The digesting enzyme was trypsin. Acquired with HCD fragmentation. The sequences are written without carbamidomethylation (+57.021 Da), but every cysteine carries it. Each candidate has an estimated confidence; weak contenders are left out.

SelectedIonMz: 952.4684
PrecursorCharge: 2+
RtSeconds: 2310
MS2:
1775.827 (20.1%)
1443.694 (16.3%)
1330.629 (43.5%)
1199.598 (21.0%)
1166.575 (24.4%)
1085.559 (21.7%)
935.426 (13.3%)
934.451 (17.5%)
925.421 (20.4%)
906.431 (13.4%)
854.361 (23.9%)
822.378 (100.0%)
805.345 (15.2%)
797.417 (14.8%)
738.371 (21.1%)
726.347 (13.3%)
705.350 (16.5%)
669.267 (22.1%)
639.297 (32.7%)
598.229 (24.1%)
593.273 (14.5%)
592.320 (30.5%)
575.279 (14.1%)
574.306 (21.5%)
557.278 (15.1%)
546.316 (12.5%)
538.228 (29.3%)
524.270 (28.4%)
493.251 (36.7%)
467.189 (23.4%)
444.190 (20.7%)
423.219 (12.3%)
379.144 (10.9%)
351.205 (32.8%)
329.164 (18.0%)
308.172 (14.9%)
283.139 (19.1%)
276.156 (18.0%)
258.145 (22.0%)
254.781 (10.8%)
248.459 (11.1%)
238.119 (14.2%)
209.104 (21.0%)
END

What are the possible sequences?
KSMNIMNSFLVDTFEK, probability 0.99

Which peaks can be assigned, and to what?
[(276.156, "y2+"), (423.219, "y3+"), (524.270, "y4+"), (639.297, "y5+"), (738.371, "y6+"), (1085.559, "y9+"), (1199.598, "y10+"), (1330.629, "y11+"), (1443.694, "y12+"), (1775.827, "y15+"), (574.306, "b5+"), (705.350, "b6+"), (906.431, "b8+"), (1166.575, "b10+"), (258.145, "y2-H2O+"), (329.164, "b3-H2O+"), (444.190, "b4-NH3+"), (557.278, "b5-NH3+"), (575.279, "b10-NH3++")]

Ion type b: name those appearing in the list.
b5, b6, b8 and b10.

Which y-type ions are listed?
y2, y3, y4, y5, y6, y9, y10, y11, y12 and y15.